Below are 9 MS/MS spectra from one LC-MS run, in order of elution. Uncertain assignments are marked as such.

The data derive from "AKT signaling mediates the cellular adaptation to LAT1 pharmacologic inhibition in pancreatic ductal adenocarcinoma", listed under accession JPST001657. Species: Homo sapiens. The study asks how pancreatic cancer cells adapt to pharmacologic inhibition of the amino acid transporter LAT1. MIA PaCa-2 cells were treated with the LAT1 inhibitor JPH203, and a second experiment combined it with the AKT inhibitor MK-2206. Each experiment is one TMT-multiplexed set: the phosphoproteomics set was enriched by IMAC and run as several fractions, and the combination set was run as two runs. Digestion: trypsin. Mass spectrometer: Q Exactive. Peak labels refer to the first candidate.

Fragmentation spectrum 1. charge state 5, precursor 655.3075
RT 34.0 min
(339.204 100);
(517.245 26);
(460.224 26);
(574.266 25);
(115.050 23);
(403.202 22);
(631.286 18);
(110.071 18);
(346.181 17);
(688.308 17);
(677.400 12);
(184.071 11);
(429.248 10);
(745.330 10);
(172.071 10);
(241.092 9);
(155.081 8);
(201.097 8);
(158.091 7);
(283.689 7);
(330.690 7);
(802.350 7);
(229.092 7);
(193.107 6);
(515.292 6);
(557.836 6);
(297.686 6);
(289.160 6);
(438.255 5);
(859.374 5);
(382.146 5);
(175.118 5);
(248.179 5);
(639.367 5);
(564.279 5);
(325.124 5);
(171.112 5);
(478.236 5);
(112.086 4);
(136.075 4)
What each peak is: [(110.071, "imm. H"), (112.086, "imm. R-NH3"), (115.050, "internal GG"), (136.075, "imm. Y"), (155.081, "internal PG"), (158.091, "y1-NH3"), (171.112, "internal GI"), (172.071, "internal GGG"), (175.118, "y1"), (229.092, "internal GGGG"), (289.160, "y3"), (297.686, "b3^2"), (339.204, "b4-H3PO4^2"), (346.181, "y4"), (403.202, "y5"), (438.255, "b6-H3PO4^2"), (460.224, "y6"), (478.236, "b6-H2O^2"), (515.292, "b8-H3PO4^2"), (517.245, "y7"), (564.279, "b8^2"), (574.266, "y8"), (631.286, "y9"), (677.400, "b4-H3PO4"), (688.308, "y10"), (745.330, "y11"), (802.350, "y12"), (859.374, "y13")]
Proposed sequence: [+229.1629]-RAHT[+79.9663]PTPGIYM[+15.9949]GRPTHSGGGGGGGGGGGGGGGGR
How sure: 85%

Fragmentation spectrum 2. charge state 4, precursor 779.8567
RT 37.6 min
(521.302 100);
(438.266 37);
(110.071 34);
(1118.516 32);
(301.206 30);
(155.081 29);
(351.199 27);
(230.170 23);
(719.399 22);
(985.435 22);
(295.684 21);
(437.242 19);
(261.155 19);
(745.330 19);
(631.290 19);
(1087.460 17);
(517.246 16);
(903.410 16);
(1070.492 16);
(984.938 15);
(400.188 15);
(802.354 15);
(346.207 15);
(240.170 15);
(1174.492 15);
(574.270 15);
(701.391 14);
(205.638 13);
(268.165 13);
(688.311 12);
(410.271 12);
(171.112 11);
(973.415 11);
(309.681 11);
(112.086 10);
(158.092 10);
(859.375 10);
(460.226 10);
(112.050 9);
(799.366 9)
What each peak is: [(110.071, "imm. H"), (112.086, "imm. R-NH3"), (155.081, "internal PG"), (158.092, "y1-NH3"), (171.112, "internal GI"), (230.170, "intact tag"), (261.155, "b3-H3PO4^2"), (268.165, "internal PGI"), (301.206, "b1"), (309.681, "b4-H3PO4^2"), (400.188, "b5-H2O^2"), (410.271, "a2"), (437.242, "b7-H3PO4^2"), (438.266, "b2"), (460.226, "y6"), (517.246, "y7"), (521.302, "b3-H3PO4"), (574.270, "y8"), (631.290, "y9"), (688.311, "y10"), (719.399, "b5-H3PO4"), (745.330, "y11"), (799.366, "b5-H2O"), (802.354, "y12"), (859.375, "y13"), (973.415, "y15"), (1087.460, "y17"), (1174.492, "y18")]
Proposed sequence: [+229.1629]-AHT[+79.9663]PTPGIYM[+15.9949]GRPTHSGGGGGGGGGGGGGGGGR
How sure: 98%

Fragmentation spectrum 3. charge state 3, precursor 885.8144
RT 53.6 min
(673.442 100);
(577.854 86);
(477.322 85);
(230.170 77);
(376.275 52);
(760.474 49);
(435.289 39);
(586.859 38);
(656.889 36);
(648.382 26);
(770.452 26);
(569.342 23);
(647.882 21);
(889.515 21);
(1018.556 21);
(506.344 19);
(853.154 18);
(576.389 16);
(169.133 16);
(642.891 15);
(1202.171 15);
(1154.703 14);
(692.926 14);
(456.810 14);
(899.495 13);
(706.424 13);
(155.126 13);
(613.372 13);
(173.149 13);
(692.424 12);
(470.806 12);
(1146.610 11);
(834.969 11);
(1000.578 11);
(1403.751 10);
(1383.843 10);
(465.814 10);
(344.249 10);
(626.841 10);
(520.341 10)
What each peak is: [(230.170, "intact tag"), (376.275, "y1"), (435.289, "b4-H3PO4^2"), (470.806, "b5-H3PO4^2"), (477.322, "y2"), (520.341, "b6-H3PO4^2"), (576.389, "y3"), (577.854, "b7-H3PO4^2"), (613.372, "b8-H3PO4^2"), (626.841, "b7^2"), (656.889, "b9-H3PO4^2"), (673.442, "y4"), (706.424, "b10-H3PO4^2"), (760.474, "y5"), (770.452, "b11-H3PO4^2"), (834.969, "b12-H3PO4^2"), (853.154, "precursor-H3PO4^3"), (889.515, "y6"), (899.495, "b13-H3PO4^2"), (1018.556, "y7"), (1146.610, "y8"), (1154.703, "b7-H3PO4"), (1403.751, "y11")]
Proposed sequence: [+229.1629]-RK[+229.1629]GS[+79.9663]AVDASVQEESPVTK[+229.1629]
How sure: 99%

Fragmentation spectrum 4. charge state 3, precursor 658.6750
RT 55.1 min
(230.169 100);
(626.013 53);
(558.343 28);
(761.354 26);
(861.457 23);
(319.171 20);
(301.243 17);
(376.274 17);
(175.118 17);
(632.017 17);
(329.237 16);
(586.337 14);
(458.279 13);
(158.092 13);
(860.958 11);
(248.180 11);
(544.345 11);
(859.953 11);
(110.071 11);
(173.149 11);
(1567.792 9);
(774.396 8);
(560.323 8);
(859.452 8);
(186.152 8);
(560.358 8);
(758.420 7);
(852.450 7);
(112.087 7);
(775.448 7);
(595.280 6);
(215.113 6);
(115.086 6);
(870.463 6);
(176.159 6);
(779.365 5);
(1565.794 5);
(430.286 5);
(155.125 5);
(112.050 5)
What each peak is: [(112.087, "imm. R-NH3"), (158.092, "y1-NH3"), (175.118, "y1"), (215.113, "y2-NH3"), (230.169, "intact tag"), (301.243, "a1"), (319.171, "y3"), (329.237, "b1"), (430.286, "a2"), (458.279, "b2"), (558.343, "b6^2"), (586.337, "b3"), (595.280, "y5"), (626.013, "precursor-H3PO4^3"), (758.420, "b5"), (761.354, "y7-H3PO4"), (774.396, "y12-H3PO4^2")]
Proposed sequence: [+229.1629]-VEQATK[+229.1629]PS[+79.9663]FESGR
How sure: 98%

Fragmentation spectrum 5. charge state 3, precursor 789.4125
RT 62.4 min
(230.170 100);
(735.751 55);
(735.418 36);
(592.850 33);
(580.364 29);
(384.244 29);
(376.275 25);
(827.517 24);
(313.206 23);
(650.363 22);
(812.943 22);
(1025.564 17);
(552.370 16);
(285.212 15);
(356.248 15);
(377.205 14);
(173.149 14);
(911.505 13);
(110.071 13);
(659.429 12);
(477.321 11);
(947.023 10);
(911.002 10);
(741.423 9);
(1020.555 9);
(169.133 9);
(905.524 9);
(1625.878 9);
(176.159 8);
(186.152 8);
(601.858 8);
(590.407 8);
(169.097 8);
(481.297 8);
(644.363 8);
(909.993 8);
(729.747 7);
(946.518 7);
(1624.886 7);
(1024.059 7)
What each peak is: [(230.170, "intact tag"), (376.275, "y1"), (377.205, "b1"), (384.244, "b2-CH4SO"), (477.321, "y2"), (481.297, "b3-CH4SO"), (580.364, "b4-CH4SO"), (590.407, "y3"), (592.850, "y9-H3PO4^2"), (644.363, "b4"), (650.363, "y10-H3PO4^2"), (659.429, "y4-H3PO4"), (741.423, "b5"), (812.943, "y13-H3PO4^2"), (827.517, "y6-H3PO4"), (905.524, "b7-CH4SO"), (911.002, "y15-H3PO4^2"), (911.505, "y15-H3PO4^2 iso1"), (946.518, "y16-H3PO4^2"), (947.023, "y16-H3PO4^2 iso1"), (1020.555, "b8-CH4SO"), (1624.886, "y13-H3PO4"), (1625.878, "y13-H3PO4 iso1")]
Proposed sequence: [+229.1629]-M[+15.9949]APVPLDDSNRPAS[+79.9663]LTK[+229.1629]
How sure: 98%

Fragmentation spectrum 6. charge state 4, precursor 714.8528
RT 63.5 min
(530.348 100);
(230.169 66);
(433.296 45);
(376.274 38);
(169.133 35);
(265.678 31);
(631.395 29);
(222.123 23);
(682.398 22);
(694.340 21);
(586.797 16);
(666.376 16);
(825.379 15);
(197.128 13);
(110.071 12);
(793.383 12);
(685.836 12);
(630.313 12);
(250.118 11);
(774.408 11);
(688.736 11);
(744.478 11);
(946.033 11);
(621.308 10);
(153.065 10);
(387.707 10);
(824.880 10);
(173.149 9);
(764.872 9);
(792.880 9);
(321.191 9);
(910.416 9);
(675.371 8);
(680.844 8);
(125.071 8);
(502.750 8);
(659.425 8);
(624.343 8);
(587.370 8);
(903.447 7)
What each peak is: [(169.133, "internal PV-CO"), (197.128, "internal PV"), (230.169, "intact tag"), (265.678, "y3^2"), (321.191, "b3-H2O^2"), (376.274, "y1"), (387.707, "b4^2"), (433.296, "y2"), (502.750, "b6^2"), (530.348, "y3"), (586.797, "b8^2"), (621.308, "b9-H2O^2"), (630.313, "b9^2"), (631.395, "y4"), (694.340, "b10^2"), (744.478, "y5"), (774.408, "b4"), (824.880, "b13^2"), (825.379, "b13^2 iso1"), (903.447, "b5")]
Proposed sequence: [+229.1629]-SRWDETPASQM[+15.9949]GGST[+79.9663]PVLTPGK[+229.1629]
How sure: 80%
Runners-up: [+229.1629]-SRWDETPASQM[+15.9949]GGS[+79.9663]TPVLTPGK[+229.1629] [15%]
Same sequence; the site is what is uncertain.

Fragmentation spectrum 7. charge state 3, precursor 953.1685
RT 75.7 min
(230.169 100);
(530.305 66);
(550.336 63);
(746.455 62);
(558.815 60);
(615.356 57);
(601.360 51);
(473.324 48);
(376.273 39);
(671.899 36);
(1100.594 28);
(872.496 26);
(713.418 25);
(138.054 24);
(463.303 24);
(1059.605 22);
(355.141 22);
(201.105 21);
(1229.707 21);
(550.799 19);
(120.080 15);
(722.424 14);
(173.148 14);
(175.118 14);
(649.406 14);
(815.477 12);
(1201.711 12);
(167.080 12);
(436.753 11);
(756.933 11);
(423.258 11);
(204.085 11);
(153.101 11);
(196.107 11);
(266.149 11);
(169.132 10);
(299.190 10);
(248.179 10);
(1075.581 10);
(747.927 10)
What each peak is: [(230.169, "intact tag"), (376.273, "y1"), (423.258, "b3^2"), (436.753, "y7-H3PO4^2"), (463.303, "y2"), (530.305, "b5^2"), (550.336, "y3"), (550.799, "y9-H3PO4^2"), (558.815, "b6^2"), (615.356, "b7^2"), (649.406, "y4"), (671.899, "b8^2"), (713.418, "b9-H2O^2"), (722.424, "b9^2"), (746.455, "y5"), (756.933, "b10-H2O^2"), (815.477, "y6-H3PO4"), (872.496, "y7-H3PO4"), (1059.605, "b5"), (1100.594, "y9-H3PO4"), (1201.711, "a7"), (1229.707, "b7")]
Proposed sequence: [+229.1629]-EK[+229.1629]EVDGLLTSEPMGS[+79.9663]PVSSK[+229.1629]
How sure: 99%

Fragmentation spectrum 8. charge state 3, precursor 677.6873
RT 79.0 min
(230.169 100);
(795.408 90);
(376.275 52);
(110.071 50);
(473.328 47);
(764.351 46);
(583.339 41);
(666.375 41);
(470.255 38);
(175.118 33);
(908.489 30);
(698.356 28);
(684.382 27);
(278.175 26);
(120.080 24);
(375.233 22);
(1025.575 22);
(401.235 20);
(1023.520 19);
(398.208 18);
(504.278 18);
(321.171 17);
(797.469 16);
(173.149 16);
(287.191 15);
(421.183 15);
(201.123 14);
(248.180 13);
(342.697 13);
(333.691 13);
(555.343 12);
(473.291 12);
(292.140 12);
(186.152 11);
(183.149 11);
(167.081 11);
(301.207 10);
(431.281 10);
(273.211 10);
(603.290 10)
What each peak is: [(110.071, "imm. H"), (175.118, "y1"), (201.123, "internal SL"), (230.169, "intact tag"), (287.191, "b1"), (292.140, "internal PGH"), (321.171, "y5^2"), (375.233, "y3"), (398.208, "y7^2"), (401.235, "b2"), (421.183, "internal PGHE"), (470.255, "b3-H3PO4"), (504.278, "y4"), (583.339, "b4-H3PO4"), (684.382, "b5-H3PO4"), (698.356, "y6"), (764.351, "b5-H2O"), (795.408, "y7"), (797.469, "b6-H3PO4"), (908.489, "y8"), (1023.520, "y9"), (1025.575, "b8-H3PO4")]
Proposed sequence: [+229.1629]-GNS[+79.9663]LTLIDLPGHESLR
How sure: 99%

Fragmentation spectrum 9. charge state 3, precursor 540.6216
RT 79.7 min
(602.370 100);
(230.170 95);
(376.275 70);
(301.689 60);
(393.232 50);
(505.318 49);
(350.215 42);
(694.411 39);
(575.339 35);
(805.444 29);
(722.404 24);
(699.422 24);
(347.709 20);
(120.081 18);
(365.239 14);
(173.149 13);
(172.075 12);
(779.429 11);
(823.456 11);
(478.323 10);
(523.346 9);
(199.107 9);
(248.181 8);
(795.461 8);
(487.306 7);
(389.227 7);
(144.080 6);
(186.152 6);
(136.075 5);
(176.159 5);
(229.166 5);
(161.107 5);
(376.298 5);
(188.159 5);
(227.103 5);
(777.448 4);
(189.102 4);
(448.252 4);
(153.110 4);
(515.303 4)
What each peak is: [(120.081, "imm. F"), (136.075, "imm. Y"), (199.107, "internal TP"), (227.103, "internal PE"), (230.170, "intact tag"), (301.689, "y3^2"), (350.215, "y4^2"), (365.239, "a1"), (376.275, "y1"), (393.232, "b1"), (478.323, "a2"), (487.306, "y2-H2O"), (505.318, "y2"), (575.339, "b3-H3PO4"), (602.370, "y3"), (699.422, "y4"), (722.404, "b4-H3PO4"), (823.456, "b5-H3PO4")]
Proposed sequence: [+229.1629]-YLS[+79.9663]FTPPEK[+229.1629]
How sure: 90%
Runners-up: [+229.1629]-YLSFT[+79.9663]PPEK[+229.1629] [5%]
Same sequence; the site is what is uncertain.